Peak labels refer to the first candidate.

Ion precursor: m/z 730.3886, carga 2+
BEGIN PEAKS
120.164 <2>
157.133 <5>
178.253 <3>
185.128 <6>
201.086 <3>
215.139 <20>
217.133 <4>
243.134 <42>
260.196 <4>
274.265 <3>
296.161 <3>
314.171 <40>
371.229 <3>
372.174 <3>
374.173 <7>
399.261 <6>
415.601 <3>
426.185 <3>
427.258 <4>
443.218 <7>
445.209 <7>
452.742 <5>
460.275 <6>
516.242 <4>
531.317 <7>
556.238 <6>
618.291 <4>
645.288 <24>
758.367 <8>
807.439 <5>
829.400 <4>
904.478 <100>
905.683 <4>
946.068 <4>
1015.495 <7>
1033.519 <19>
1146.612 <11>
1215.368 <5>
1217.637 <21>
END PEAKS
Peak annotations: 260.196 is y2 +IK, 460.275 is y4 +AE, 531.317 is y5 +A, 904.478 is y8 +PFE, 452.742 is y8++, 1033.519 is y9 +E, 1146.612 is y10 +L, 1217.637 is y11 +A, 243.134 is b2 +LE, 314.171 is b3 +A, 427.258 is b4 +L, 371.229 is y3-H2O, 1015.495 is y9-H2O, 296.161 is b3-H2O, 215.139 is a2, 399.261 is a4, 157.133 is internal AL-CO, 185.128 is internal AL, 201.086 is internal EA, 374.173 is internal EPF, 445.209 is internal PFEA, 516.242 is internal PFEAA, 645.288 is internal PFEAAE
Candidates:
  LEALEPFEAAEIK (confidence 99%)
Monoisotopic mass: 1458.7606 Da
Error: +1.4 ppm
Bonds covered: 7 of 12
Protein: Glutamate--tRNA ligase (gltX, P67021)
Taxon: Staphylococcus aureus
Order not shown by the fragments: L1-E2, P6-E8, A10-E11, I12-K13

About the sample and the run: Taxon: Staphylococcus aureus. 100 µg protein reduced (DTT), alkylated (iodoacetamide), trypsin digested, C18 cleaned; 500 ng on 50 cm PepMap C18 nanoLC, 155 min gradient; Orbitrap Fusion Lumos DDA, HCD, MS1 120k, MS2 30k. The digesting enzyme was trypsin. The experiment used Orbitrap Fusion Lumos as its mass spectrometer.